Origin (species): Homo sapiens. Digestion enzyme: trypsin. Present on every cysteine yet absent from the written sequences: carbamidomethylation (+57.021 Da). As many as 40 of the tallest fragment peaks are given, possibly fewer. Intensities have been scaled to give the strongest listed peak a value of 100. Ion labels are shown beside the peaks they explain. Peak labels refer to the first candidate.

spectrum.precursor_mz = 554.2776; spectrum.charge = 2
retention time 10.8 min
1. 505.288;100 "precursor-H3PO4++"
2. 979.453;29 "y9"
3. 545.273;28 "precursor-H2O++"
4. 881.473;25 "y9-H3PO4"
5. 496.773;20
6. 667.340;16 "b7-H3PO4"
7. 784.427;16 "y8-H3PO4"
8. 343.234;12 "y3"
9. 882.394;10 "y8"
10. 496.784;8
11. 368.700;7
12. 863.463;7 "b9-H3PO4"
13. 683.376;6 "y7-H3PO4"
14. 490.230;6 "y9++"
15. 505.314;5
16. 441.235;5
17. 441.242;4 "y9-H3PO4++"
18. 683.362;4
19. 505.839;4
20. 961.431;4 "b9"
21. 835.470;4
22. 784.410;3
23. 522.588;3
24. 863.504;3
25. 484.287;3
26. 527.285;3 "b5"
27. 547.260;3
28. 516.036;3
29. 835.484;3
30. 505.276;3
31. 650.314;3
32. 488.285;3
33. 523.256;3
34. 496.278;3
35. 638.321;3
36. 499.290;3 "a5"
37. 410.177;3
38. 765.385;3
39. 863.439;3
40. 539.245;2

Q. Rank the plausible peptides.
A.
* KPTAEAS(ph)PVK - firm

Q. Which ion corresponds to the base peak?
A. m/z 505.288 = precursor-H3PO4++; the whole peptide after loss of phosphoric acid.

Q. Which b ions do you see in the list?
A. b5 and b9.

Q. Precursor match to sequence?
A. Calculated m/z 554.2759 implies an error of +3.0 ppm.